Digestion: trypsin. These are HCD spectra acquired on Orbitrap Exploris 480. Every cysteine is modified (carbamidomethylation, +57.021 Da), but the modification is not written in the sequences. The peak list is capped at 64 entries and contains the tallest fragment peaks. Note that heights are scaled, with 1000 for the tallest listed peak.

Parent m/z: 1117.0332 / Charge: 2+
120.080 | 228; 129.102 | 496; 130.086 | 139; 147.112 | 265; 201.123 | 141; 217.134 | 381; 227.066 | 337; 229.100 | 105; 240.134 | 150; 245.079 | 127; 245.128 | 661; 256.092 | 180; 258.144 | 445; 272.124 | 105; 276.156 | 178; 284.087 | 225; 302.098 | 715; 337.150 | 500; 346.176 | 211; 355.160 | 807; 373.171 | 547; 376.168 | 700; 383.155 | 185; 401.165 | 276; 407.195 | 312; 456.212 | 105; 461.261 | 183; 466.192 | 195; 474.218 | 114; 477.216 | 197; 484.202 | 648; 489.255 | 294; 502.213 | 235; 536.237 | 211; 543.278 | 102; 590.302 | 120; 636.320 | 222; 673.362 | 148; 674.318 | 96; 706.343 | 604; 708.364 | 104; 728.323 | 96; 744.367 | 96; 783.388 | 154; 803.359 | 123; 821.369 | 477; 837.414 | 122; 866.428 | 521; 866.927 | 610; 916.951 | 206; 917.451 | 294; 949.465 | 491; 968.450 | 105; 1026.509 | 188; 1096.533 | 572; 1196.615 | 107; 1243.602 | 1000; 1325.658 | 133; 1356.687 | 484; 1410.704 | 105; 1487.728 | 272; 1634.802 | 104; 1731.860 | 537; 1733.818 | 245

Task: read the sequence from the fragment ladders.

The precursor is at m/z 1117.0332, its charge is 2+, and its neutral mass is 2232.052 Da.

The y ladder begins at 19.018 (water plus a proton) and is read from the C-terminus:
y1 147.112: +128.094 = K
y2 276.156: +129.044 = E
y3 407.195: +131.039 = M
y4 536.237: +129.042 = E
y6 706.343: +170.106 = possibly A + V, or G + L/I (order not shown)
y7 821.369: +115.026 = D
y8 949.465: +128.096 = K
y9 1096.533: +147.068 = F
y10 1243.602: +147.069 = F
y11 1356.687: +113.085 = L/I
y12 1487.728: +131.041 = M
y13 1634.802: +147.074 = F
y14 1731.860: +97.058 = P
Whole peptide (MH+) minus the last y ion: 501.20 = unidentified residues

b ladder as read from the N-terminus, with a proton (1.007) as the base:
b2 245.079: +244.072 = possibly D + E, or M(+15.99) + P (order not shown)
b3 302.098: +57.019 = G
b4 401.165: +99.067 = V
b5 502.213: +101.048 = T

Putting the steps together: [gap 244.072]GVTPFMLFFKD[gap 170.106]EMEK. This is not a full sequence. I and L are not distinguished.

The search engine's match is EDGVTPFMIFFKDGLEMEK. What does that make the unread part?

The gap of 244.072 is ED, calculated 244.070.
The gap of 170.106 is GL, calculated 170.106.
The peptide's calculated mass is 2232.048 Da.

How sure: confident, 99%
Ion assignments: 120.080 [immonium F], 129.102 [y1-H2O], 130.086 [y1-NH3], 147.112 [y1], 201.123 [internal VT], 217.134 [internal PF-CO], 227.066 [b2-H2O], 245.079 [b2], 245.128 [internal PF], 258.144 [y2-H2O], 272.124 [internal DGV], 276.156 [y2], 284.087 [b3-H2O], 302.098 [b3], 346.176 [internal TPF], 373.171 [a4], 376.168 [internal PFM], 383.155 [b4-H2O], 401.165 [b4], 407.195 [y3], 474.218 [a5], 477.216 [internal TPFM], 484.202 [b5-H2O], 489.255 [internal PFMI], 502.213 [b5], 536.237 [y4], 636.320 [internal PFMIF], 706.343 [y6], 728.323 [b7-H2O], 744.367 [y12^2], 783.388 [internal PFMIFF], 803.359 [y7-H2O], 821.369 [y7], 866.428 [y14^2], 866.927 [y14^2 isotope], 916.951 [y15^2], 917.451 [y15^2 isotope], 949.465 [y8], 1096.533 [y9], 1243.602 [y10], 1356.687 [y11], 1487.728 [y12], 1634.802 [y13], 1731.860 [y14]